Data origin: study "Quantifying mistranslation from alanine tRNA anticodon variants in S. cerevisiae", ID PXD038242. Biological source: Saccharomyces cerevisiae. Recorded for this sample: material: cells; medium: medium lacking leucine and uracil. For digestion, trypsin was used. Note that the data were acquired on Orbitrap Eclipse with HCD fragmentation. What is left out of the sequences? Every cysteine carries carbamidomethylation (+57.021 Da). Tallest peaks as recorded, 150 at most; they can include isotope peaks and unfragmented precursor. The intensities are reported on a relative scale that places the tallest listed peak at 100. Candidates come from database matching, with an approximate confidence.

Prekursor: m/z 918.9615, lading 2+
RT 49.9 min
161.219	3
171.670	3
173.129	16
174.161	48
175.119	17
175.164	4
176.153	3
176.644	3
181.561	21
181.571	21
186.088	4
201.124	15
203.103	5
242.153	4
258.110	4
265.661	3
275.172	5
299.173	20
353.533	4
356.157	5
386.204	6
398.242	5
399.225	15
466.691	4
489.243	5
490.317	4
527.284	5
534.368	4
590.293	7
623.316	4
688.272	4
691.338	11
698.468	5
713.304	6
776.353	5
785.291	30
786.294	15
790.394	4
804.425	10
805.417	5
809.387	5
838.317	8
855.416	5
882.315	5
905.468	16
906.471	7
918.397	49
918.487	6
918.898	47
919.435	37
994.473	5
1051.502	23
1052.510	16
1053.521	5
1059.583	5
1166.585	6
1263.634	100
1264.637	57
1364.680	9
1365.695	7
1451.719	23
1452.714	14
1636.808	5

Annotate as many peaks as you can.
175.119 y1 +R | 489.243 y4 +GQE | 590.293 y5 +T | 691.338 y6 +T | 804.425 y7 +L | 905.468 y8 +T | 1166.585 y10 +NF | 1263.634 y11 +P | 1364.680 y12 +T | 1451.719 y13 +S | 790.394 y14^2 +Q | 1636.808 y15 +G | 201.124 b2 +SL | 386.204 b4 +GQ | 623.316 y11-18^2 | 173.129 a2 | 186.088 internal GQ | 203.103 internal TT | 258.110 internal QE | 299.173 internal LGQ | 906.471 y8 M+1 | 1264.637 y11 M+1 | 1365.695 y12 M+1 | 1452.714 y13 M+1

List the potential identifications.
#1 SLGQSTPNFTLTTGQER	very high

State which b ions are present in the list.
b2 and b4.